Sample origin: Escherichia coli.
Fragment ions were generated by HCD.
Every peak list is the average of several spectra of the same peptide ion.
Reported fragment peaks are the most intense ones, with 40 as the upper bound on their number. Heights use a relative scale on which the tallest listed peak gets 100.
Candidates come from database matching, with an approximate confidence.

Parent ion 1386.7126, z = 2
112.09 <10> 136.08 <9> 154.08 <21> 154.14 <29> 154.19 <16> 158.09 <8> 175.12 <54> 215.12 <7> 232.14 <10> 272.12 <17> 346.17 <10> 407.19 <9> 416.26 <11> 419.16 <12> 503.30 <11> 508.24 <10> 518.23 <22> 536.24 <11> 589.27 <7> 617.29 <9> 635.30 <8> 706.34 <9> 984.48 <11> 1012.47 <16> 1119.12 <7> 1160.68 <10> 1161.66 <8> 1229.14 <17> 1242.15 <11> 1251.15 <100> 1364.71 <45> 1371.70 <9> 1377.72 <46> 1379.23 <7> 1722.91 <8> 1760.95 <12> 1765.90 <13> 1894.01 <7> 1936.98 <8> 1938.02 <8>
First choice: VGDYTVAIGNPFGLGETVTSGIVSALGR with a sodium ion in place of a proton (+21.982 Da); the site is not settled
Match probability: 60%
Close rivals: another sequence or form - 40%
Ion assignments: 175.12 -> y1; 232.14 -> y2; 416.26 -> y4; 503.30 -> y5; 1760.95 -> y18; 1012.47 -> b10; 158.09 -> y1-NH3; 215.12 -> y2-NH3; 984.48 -> a10; 1377.72 -> p-H2O 2+; 112.09 -> immonium R-NH3; 136.08 -> immonium Y